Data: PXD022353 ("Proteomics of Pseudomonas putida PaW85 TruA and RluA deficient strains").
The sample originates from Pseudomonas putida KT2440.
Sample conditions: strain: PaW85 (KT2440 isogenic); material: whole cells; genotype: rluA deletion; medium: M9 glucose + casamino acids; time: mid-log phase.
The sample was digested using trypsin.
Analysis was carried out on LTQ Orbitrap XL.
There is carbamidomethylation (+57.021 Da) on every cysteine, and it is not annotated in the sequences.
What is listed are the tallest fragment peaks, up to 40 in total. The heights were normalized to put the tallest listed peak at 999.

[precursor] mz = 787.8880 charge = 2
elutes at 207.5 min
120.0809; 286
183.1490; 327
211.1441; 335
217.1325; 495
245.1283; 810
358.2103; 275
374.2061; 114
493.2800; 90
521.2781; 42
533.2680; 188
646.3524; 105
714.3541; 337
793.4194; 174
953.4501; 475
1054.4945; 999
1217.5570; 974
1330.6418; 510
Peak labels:
y(9) 1054.4945
y(10) 1217.5570
b(2) 245.1283
y(11) 1330.6418
a(2) 217.1325
y(8) 953.4501
y(12)++ 714.3541
internal PL 211.1441
internal PL-CO 183.1490
immonium F 120.0809
b(3) 358.2103
y(5) 533.2680
y(7) 793.4194
internal PLY 374.2061
y(6) 646.3524
a(4) 493.2800
b(4) 521.2781
Assignment: FPLYTCFLSEAAR 99%
Modifications: only the fixed ones
Chemical formula: C73H107N17O20S
Monoisotopic mass: 1573.7599 Da
Precursor error: +1.0 ppm
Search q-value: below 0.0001
Protein's organism: Pseudomonas putida
Precursor neutral mass: 1573.761 Da